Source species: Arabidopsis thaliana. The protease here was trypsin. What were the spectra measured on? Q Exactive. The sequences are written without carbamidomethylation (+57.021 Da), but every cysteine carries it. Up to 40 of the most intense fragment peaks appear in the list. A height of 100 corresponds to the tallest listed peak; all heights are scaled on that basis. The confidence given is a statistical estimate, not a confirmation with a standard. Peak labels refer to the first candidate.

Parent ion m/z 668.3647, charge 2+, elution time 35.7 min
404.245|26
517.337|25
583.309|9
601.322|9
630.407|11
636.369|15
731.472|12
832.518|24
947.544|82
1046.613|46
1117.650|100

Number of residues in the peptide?
13 residues long.

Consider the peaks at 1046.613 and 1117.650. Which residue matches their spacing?
The gap equals 71.037 and corresponds to alanine (A), which has a residue mass of 71.037.

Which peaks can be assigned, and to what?
y5: 517.337
y7 +TI: 731.472
y8 +T: 832.518
y9 +D: 947.544
y10 +V: 1046.613
y11 +A: 1117.650
prec-CH4SO^2+: 636.369

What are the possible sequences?
AM[+15.9949]AVDTTILGLSK 99%